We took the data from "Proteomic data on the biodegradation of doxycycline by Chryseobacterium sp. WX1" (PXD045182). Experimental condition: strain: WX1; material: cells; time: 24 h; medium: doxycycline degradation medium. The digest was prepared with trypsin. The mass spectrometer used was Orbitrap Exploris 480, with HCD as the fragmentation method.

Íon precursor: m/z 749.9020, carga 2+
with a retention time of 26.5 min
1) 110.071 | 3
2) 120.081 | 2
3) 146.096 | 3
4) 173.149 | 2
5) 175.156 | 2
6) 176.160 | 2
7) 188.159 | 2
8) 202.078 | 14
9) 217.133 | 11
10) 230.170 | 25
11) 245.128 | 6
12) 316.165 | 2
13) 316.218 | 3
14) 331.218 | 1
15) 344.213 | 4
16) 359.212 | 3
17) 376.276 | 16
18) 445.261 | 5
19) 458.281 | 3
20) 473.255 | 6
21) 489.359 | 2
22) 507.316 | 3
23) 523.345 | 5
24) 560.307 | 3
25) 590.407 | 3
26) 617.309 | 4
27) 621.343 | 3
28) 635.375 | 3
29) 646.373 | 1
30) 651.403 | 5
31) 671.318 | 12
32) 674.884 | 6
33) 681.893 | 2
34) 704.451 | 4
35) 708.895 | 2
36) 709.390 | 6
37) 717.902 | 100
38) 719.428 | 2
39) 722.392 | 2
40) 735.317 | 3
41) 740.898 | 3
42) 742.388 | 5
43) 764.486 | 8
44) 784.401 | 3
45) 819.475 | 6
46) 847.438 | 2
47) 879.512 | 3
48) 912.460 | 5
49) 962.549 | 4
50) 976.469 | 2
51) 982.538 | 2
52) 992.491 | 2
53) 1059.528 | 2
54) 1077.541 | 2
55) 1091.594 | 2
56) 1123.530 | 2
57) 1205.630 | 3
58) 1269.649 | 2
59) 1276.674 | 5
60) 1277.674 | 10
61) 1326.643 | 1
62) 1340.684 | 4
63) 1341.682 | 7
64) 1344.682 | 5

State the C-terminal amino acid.
Lysine, K.

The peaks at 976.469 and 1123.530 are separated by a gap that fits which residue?
Gap: 147.061 | Match: phenylalanine (F) | Residue mass: 147.068

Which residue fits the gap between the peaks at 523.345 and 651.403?
For a gap of 128.058, the match is glutamine (Q), with residue mass 128.059.

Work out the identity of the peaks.
imm F: 120.081
whole tag: 230.170
a1: 316.218
b1: 344.213
y1: 376.276
a2: 445.261
b2: 473.255
y2: 523.345
y3: 651.403
b4-CH4SO: 671.318
parent-CH4SO++: 717.902
b4: 735.317
parent-H2O++: 740.898
y4: 764.486
b5-CH4SO: 784.401
y5: 879.512
b6-CH4SO: 912.460
y6-CH4SO: 962.549
b6: 976.469
b7-CH4SO: 1059.528
y7-CH4SO: 1091.594
b7: 1123.530

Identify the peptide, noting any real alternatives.
[TMT6plex]-NEM[Oxidation]DIQFK[TMT6plex] (confidence 0.99)

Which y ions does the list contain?
y1, y2, y3, y4 and y5.

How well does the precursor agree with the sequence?
Calculated m/z 749.9024 implies an error of -0.6 ppm.

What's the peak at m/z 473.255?
The peak at m/z 473.255 is assigned to b2, which represents the first 2 residues (NE), charge 1+.

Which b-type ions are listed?
b1, b2, b4, b6 and b7.